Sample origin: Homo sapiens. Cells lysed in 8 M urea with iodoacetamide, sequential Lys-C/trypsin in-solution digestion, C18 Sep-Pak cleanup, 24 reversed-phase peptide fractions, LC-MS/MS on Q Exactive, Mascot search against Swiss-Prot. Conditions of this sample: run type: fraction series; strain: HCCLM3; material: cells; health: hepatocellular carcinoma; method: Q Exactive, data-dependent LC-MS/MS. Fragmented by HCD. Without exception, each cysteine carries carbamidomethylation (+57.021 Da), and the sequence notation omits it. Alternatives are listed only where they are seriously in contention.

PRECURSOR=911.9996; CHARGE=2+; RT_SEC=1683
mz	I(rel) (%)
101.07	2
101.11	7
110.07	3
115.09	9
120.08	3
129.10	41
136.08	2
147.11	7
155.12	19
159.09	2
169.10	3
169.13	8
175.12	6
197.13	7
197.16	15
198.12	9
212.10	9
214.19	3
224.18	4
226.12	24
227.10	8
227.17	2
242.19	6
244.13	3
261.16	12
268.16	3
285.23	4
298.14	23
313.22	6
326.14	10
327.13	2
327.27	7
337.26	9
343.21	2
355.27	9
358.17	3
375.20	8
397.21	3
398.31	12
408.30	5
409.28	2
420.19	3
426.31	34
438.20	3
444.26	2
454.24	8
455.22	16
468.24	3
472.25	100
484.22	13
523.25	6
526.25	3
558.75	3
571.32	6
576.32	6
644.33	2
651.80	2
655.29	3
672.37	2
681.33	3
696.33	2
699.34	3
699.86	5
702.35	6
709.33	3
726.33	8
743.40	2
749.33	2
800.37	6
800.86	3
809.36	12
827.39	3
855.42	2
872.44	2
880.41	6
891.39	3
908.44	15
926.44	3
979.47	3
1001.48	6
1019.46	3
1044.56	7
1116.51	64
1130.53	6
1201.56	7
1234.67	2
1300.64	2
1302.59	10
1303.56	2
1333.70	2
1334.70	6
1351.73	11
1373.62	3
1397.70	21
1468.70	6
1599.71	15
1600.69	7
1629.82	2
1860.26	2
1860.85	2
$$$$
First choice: KLIAPVAEEEATVPNNK - 99%
Molecular formula: C80H135N21O27 | Calculated monoisotopic mass: 1821.9836 Da | Precursor error: +0.6 ppm | Intensity explained: 54% | Cleavages seen: 15 of 16 | Species: Homo sapiens | Order not fixed by the main ion series: K1-L2
Fragment matches:
- y1 +K, 147.11
- y2 +N, 261.16
- y3 +N, 375.20
- y4 +P, 472.25
- y5 +V, 571.32
- y6 +T, 672.37
- y7 +A, 743.40
- y8 +E, 872.44
- y9 +E, 1001.48
- y10 +E, 1130.53
- y11 +A, 1201.56
- y12 +V, 1300.64
- y13 +P, 1397.70
- y13(2+), 699.34
- y14 +A, 1468.70
- b2 +KL, 242.19
- b3 +I, 355.27
- b4 +A, 426.31
- b11(2+), 576.32
- b13 +TV, 1351.73
- y1-H2O, 129.10
- y2-NH3, 244.13
- y3-NH3, 358.17
- y4-H2O, 454.24
- y4-NH3, 455.22
- y8-NH3, 855.42
- b2-H2O, 224.18
- b3-H2O, 337.26
- b4-H2O, 408.30
- b4-NH3, 409.28
- b12-H2O, 1234.67
- b13-NH3, 1334.70
- a1, 101.11
- a2, 214.19
- a3, 327.27
- a4, 398.31
- int AP, 169.10
- int PV-CO, 169.13
- int PV, 197.13
- int PN, 212.10
- int LI, 227.17
- int APV, 268.16
- int PNN, 326.14
- int PVAE, 397.21
- int PVAEE, 526.25
- int PVAEEE, 655.29